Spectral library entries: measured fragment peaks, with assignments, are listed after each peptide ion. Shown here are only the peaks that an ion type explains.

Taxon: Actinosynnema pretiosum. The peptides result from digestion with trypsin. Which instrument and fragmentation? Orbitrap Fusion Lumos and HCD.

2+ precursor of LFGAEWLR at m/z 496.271
	[102.054]=2 imm(E)
	[120.081]=68 imm(F)
	[129.065]=5 GA internal
	[158.092]=4 y1-NH3
	[159.091]=15 imm(W)
	[175.119]=25 y1
	[205.096]=7 FG internal
	[233.164]=38 a2
	[258.108]=9 GAE internal
	[261.159]=4 b2
	[271.175]=10 y2-NH3
	[288.201]=6 y2
	[300.167]=3 b3-H2O
	[316.129]=4 EW internal
	[318.177]=3 b3
	[405.175]=3 FGAE internal
	[444.184]=7 GAEW internal
	[457.255]=9 y3-NH3
	[474.280]=18 y3
	[603.323]=7 y4
	[674.359]=9 y5
	[714.358]=5 y6-NH3
	[731.381]=100 y6
	[878.449]=41 y7
Reliability: very high, 99%

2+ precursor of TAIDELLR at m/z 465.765
	[102.055]=5 imm(E)
	[145.097]=79 a2
	[157.109]=4 y1-H2O
	[157.133]=13 AI-CO internal
	[158.092]=9 y1-NH3
	[173.092]=32 b2
	[175.118]=55 y1
	[185.128]=5 AI internal
	[201.123]=7 ID-CO internal
	[229.116]=15 ID internal
	[243.133]=6 EL internal
	[245.076]=23 DE internal
	[271.176]=22 y2-NH3
	[288.202]=15 y2
	[358.160]=40 IDE internal
	[384.260]=8 y3-NH3
	[401.286]=28 y3
	[471.241]=7 IDEL internal
	[512.316]=7 y4-H2O
	[513.305]=4 y4-NH3
	[530.328]=66 y4
	[628.329]=4 y5-NH3
	[645.355]=100 y5
	[758.438]=65 y6
	[829.470]=16 y7
Reliability: very high, 99%